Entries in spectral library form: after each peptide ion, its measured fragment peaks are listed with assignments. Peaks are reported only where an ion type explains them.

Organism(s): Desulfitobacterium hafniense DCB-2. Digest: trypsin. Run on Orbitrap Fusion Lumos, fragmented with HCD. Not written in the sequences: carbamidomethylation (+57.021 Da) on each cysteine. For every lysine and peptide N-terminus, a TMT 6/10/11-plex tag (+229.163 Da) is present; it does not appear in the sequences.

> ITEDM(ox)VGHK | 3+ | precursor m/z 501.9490
110.072(19) "immonium H"
167.094(8) "GH-CO internal"
195.089(8) "GH internal"
230.171(41) "whole tag"
257.173(31) "y2++"
285.683(19) "y3++"
315.261(7) "a1"
335.218(4) "y4++"
343.257(13) "b1"
346.126(3) "TED internal"
376.278(67) "y1"
426.294(3) "b2-H2O"
444.305(11) "b2"
480.617(8) "precursor-CH4SO+++"
513.338(30) "y2"
545.354(4) "a3"
570.360(53) "y3"
573.349(20) "b3"
660.381(4) "a4"
669.429(7) "y4"
670.366(3) "b4-H2O"
688.376(100) "b4"
771.414(28) "b5-CH4SO"
816.471(3) "y5"
835.412(15) "b5"
870.483(6) "b6-CH4SO"
927.505(11) "b7-CH4SO"
991.503(3) "b7"
Probability correct: 0.99

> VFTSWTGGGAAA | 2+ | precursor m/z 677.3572
115.051(7) "GG internal"
141.067(6) "TG-H2O internal"
143.082(10) "y2-H2O"
159.077(10) "TG internal"
159.093(42) "immonium W"
161.093(21) "y2"
172.073(13) "GGG internal"
230.171(39) "whole tag"
243.110(8) "GGGA internal"
273.121(8) "TGGG internal"
301.245(14) "a1"
329.241(37) "b1"
448.315(6) "a2"
476.310(38) "b2"
549.363(8) "a3"
559.347(13) "b3-H2O"
577.358(49) "b3"
636.395(11) "a4"
646.379(52) "b4-H2O"
664.390(100) "b4"
822.469(38) "a5"
832.459(20) "b5-H2O"
850.469(34) "b5"
923.522(6) "a6"
933.504(11) "b6-H2O"
951.517(19) "b6"
1008.538(6) "b7"
1065.560(11) "b8"
1122.582(25) "b9"
Probability correct: 0.99